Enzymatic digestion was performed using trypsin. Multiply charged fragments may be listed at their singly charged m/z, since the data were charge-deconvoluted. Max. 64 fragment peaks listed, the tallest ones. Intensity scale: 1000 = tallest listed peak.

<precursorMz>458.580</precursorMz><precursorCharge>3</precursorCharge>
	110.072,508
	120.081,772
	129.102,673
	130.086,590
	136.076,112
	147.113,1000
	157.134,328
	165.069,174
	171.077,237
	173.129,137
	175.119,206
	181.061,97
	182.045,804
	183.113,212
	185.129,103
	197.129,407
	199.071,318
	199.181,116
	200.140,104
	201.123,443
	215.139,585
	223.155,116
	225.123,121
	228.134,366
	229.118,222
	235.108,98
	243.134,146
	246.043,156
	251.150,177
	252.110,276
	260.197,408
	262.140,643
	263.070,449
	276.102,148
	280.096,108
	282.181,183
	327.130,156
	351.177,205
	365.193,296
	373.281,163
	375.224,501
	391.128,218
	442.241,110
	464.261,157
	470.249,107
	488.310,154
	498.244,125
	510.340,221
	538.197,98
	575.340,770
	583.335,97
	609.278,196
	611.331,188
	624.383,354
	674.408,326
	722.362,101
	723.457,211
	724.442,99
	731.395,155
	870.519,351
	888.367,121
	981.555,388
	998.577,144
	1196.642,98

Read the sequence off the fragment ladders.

The precursor appears at m/z 458.580 with charge 3+; its neutral mass is 1372.718 Da.

From the C-terminus, the y series, with water plus one proton (19.018) as its origin:
y1 147.113: +128.095 = K
y2 260.197: +113.084 = L/I
y3 373.281: +113.084 = L/I
y4 510.340: +137.059 = H
y5 624.383: +114.043 = N
y6 723.457: +99.074 = V
y7 870.519: +147.062 = F
y8 998.577: +128.058 = Q
Last y -> MH+ (whole peptide): 375.15 = a gap, left open

Together the steps give <375.15>QFVNHLLK, with each open stretch written as its mass. Mass does not tell L from I, so L stands for either.

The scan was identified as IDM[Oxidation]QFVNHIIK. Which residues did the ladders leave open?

Gap 375.15 -> IDM[Oxidation] (375.146)
Its calculated mass is 1372.717 Da, and the precursor gives 1372.718.

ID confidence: 99%
Peak identities:
  147.113 y1
  120.081 F immonium
  129.102 y1-H2O
  130.086 y1-NH3
  110.072 H immonium
  201.123 a2
  260.197 y2
  981.555 y8-NH3
  624.383 y5
  870.519 y7
  365.193 internal-NHI
  229.118 b2
  510.340 y4
  391.128 internal-DM[Oxidation]Q
  723.457 y6
  351.177 internal-VNH
  373.281 y3
  464.261 internal-VNHI
  998.577 y8
  498.244 internal-FVNH
  538.197 internal-DM[Oxidation]QF
  1196.642 y10-CH4SO